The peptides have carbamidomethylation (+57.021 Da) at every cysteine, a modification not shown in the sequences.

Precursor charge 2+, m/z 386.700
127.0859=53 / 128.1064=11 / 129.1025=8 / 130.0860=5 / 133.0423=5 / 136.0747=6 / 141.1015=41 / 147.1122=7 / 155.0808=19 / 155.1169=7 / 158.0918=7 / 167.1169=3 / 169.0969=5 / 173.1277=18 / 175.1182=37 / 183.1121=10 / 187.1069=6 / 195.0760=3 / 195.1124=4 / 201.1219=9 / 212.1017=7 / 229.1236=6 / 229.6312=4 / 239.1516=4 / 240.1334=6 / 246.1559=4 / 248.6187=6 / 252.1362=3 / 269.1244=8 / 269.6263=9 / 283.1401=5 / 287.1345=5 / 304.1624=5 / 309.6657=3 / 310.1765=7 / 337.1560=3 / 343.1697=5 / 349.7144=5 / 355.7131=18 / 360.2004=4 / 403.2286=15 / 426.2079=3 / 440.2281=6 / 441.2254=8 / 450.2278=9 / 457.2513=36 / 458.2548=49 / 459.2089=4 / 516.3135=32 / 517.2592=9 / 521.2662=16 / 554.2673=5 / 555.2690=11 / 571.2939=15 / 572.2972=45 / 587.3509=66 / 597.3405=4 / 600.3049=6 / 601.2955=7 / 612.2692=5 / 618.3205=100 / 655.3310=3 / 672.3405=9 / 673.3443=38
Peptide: GPPASTSR (70%) / GPKGEER (15%)
Another sequence also explains some of the peaks.
Precursor neutral mass: 771.385 Da
Assignments under the best match:
127.0859=53 "a2" / 128.1064=11 "?" / 129.1025=8 "?" / 130.0860=5 "?" / 133.0423=5 "?" / 136.0747=6 "?" / 141.1015=41 "?" / 147.1122=7 "?" / 155.0808=19 "b2" / 155.1169=7 "?" / 158.0918=7 "y1-NH3" / 167.1169=3 "?" / 169.0969=5 "?" / 173.1277=18 "?" / 175.1182=37 "y1" / 183.1121=10 "?" / 187.1069=6 "?" / 195.0760=3 "?" / 195.1124=4 "?" / 201.1219=9 "?" / 212.1017=7 "?" / 229.1236=6 "?" / 229.6312=4 "?" / 239.1516=4 "?" / 240.1334=6 "?" / 246.1559=4 "?" / 248.6187=6 "?" / 252.1362=3 "b3" / 269.1244=8 "?" / 269.6263=9 "?" / 283.1401=5 "?" / 287.1345=5 "?" / 304.1624=5 "?" / 309.6657=3 "y6²⁺" / 310.1765=7 "?" / 337.1560=3 "?" / 343.1697=5 "?" / 349.7144=5 "?" / 355.7131=18 "?" / 360.2004=4 "?" / 403.2286=15 "?" / 426.2079=3 "?" / 440.2281=6 "?" / 441.2254=8 "?" / 450.2278=9 "y4" / 457.2513=36 "?" / 458.2548=49 "?" / 459.2089=4 "?" / 516.3135=32 "?" / 517.2592=9 "?" / 521.2662=16 "y5" / 554.2673=5 "?" / 555.2690=11 "?" / 571.2939=15 "?" / 572.2972=45 "?" / 587.3509=66 "?" / 597.3405=4 "?" / 600.3049=6 "y6-H2O" / 601.2955=7 "y6-NH3" / 612.2692=5 "?" / 618.3205=100 "y6" / 655.3310=3 "?" / 672.3405=9 "?" / 673.3443=38 "?"
Further peaks fit a co-eluting peptide: VTNPNAR, charge 2, m/z 386.21; its peaks: 201.1219 = b2, 246.1559 = y2, 360.2004 = y3, 457.2513 = y4, 571.2939 = y5, 672.3405 = y6

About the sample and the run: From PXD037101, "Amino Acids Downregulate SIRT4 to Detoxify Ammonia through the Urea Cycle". Sample source (organism): Mus musculus. The study asks how amino acids regulate ammonia removal and shows that SIRT4 removes lysine carbamylation from ornithine transcarbamylase (OTC K307) to inactivate it. These two runs are carbamyl-lysine-enriched peptide analyses of mouse liver, used to screen for carbamylated proteins. Recorded for this sample: material: liver; extract: carbamyl-lysine peptide immunoenrichment. The digest was prepared with trypsin. Note that the data were acquired on Orbitrap Fusion Lumos with HCD fragmentation.